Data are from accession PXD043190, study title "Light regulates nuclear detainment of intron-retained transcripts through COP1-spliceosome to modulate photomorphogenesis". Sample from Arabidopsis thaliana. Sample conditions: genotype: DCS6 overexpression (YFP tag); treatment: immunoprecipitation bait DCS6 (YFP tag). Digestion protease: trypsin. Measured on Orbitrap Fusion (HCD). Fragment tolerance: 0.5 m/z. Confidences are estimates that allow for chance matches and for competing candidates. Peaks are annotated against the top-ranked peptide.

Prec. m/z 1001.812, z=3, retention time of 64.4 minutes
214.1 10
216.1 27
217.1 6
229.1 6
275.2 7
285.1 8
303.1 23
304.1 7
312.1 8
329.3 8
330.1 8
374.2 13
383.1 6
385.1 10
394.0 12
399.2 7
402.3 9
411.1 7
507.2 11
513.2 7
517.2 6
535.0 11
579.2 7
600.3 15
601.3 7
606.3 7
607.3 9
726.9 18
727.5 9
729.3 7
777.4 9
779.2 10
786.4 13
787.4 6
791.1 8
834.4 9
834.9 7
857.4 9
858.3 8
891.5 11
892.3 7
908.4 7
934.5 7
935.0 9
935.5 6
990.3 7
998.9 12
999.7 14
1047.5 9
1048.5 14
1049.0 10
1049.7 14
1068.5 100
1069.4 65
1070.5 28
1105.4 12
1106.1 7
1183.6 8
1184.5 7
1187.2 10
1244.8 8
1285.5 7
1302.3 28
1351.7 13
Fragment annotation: 600.3 -> y4 | 729.3 -> y5 +E | 786.4 -> y6 +G | 394.0 -> y6++ | 857.4 -> y7 +A | 1068.5 -> y9 +PN | 535.0 -> y9++ | 1183.6 -> y10 +D | 726.9 -> y13++ +PAT | 791.1 -> y14++ +K | 834.4 -> y15++ +S | 934.5 -> y17++ +SI | 998.9 -> y18++ +E | 1048.5 -> y19++ +V | 1105.4 -> y20++ +L | 303.1 -> b3 +STN | 402.3 -> b4 +V | 517.2 -> b5 +D | 908.4 -> b8 +DYL | 285.1 -> b3-H2O | 385.1 -> b4-NH3 | 777.4 -> b7-H2O | 275.2 -> a3 | 374.2 -> a4 | 601.3 -> y4 isotope | 787.4 -> y6 isotope | 1069.4 -> y9 isotope | 1184.5 -> y10 isotope
Peptide matches: {"STNVDDYLVESISKPATDPNAGEVYYR": 0.99}
Modifications: none
Formula: C131H199N33O48
Calculated monoisotopic mass: 3002.4145 Da
Bonds covered: 16 of 26
Cleavage: one end was not made by the enzyme